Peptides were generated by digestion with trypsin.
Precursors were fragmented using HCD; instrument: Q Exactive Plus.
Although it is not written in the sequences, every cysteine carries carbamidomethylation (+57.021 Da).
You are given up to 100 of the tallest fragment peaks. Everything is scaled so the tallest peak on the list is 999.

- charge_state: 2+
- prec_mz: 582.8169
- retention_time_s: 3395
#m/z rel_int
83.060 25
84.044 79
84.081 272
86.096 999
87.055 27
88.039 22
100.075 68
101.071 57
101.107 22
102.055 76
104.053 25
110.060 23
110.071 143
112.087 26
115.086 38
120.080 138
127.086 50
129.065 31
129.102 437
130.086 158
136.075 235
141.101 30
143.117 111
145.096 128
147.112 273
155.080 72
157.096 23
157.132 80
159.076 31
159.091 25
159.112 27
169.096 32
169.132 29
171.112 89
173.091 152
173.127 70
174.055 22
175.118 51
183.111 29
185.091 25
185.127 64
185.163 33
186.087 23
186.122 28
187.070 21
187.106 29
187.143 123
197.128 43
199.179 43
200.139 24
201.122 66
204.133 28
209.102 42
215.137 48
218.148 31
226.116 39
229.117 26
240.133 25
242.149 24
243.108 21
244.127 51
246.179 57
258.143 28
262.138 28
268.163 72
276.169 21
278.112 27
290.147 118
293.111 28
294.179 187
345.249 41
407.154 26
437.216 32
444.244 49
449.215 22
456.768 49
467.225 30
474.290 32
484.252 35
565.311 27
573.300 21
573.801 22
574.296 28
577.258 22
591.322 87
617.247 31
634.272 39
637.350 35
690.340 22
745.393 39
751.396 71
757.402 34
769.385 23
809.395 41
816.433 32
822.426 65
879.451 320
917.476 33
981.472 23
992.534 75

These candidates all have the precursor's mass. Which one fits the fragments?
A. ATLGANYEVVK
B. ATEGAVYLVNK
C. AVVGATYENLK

Best fit: A
Totals of matched b and y ions: 10 for A, 3 for B and 2 for C.

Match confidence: confident, 99%
What each peak is:
m/z 84.044: E-H2O immonium
m/z 84.081: K-NH3 immonium
m/z 86.096: L/I immonium
m/z 87.055: N immonium
m/z 101.071: int(GA-CO)
m/z 101.107: K immonium
m/z 102.055: E immonium
m/z 129.065: int(GA)
m/z 129.102: y1-H2O
m/z 130.086: y1-NH3
m/z 136.075: Y immonium
m/z 143.117: int(LG-CO)
m/z 145.096: a2
m/z 147.112: y1
m/z 155.080: b2-H2O
m/z 171.112: int(LG)
m/z 173.091: b2
m/z 186.087: int(AN)
m/z 187.143: int(TL-CO)
m/z 197.128: int(TL-H2O)
m/z 201.122: int(EV-CO)
m/z 215.137: int(TL)
m/z 229.117: int(EV)
m/z 242.149: int(LGA)
m/z 243.108: int(GAN)
m/z 246.179: y2
m/z 268.163: b3-H2O
m/z 278.112: int(NY)
m/z 293.111: int(YE)
m/z 345.249: y3
m/z 407.154: int(NYE)
m/z 474.290: y4
m/z 573.801: precursor-H2O++
m/z 574.296: precursor-NH3++
m/z 637.350: y5
m/z 751.396: y6
m/z 822.426: y7
m/z 879.451: y8
m/z 992.534: y9